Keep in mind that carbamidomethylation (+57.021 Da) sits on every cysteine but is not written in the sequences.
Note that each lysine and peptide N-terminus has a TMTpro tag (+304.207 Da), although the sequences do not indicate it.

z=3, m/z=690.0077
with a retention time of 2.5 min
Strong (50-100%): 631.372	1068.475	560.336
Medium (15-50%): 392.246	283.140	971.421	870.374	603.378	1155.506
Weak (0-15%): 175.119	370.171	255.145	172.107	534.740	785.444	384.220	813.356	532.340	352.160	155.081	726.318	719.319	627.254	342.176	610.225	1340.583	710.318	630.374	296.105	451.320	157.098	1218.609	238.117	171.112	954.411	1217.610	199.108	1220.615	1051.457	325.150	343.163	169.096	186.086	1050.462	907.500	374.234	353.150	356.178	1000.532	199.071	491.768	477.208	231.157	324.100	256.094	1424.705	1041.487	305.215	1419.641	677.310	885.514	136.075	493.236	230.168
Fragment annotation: 175.12 y1; 627.25 y4; 726.32 y5; 813.36 y6; 870.37 y7; 971.42 y8; 1068.48 y9; 534.74 y9^2; 1155.51 y10; 1340.58 y12; 719.32 y13^2; 392.25 b1; 560.34 b3; 631.37 b4; 785.44 b6; 1000.53 b8; 610.23 y4-NH3; 477.21 y8-H2O^2; 1050.46 y9-H2O; 1051.46 y9-NH3; 710.32 y13-H2O^2; 532.34 a3; 603.38 a4; 155.08 int PG; 169.10 int PA; 171.11 int PT-CO; 186.09 int GQ; 199.11 int PT; 283.14 int PGQ; 296.11 int CY-CO; 324.10 int CY; 370.17 int PGQS; 136.08 immonium Y; 305.22 tag ion
Potential peptides:
1. SPAAPGQSPTGSVCYER (confident)
Modified residues: only the fixed ones
Molecular formula: C81[13C]7H139N23[15N]2O30S
Theoretical neutral mass: 2067.0016 Da
Mass error: -0.2 ppm
Share of listed intensity explained: 79%
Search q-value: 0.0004
Protein match: Cold shock domain-containing protein E1 (CSDE1, O75534)
Order taken from the database: P2-A3, C14-E16

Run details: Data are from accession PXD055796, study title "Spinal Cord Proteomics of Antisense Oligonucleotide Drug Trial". Species of origin: Homo sapiens. Conditions of this sample: run type: fraction series; material: spinal cord tissue; extract: high-pH reversed-phase peptide fraction; fraction: 57. The digesting enzyme was trypsin. Instrument = Orbitrap Astral; fragmentation = HCD.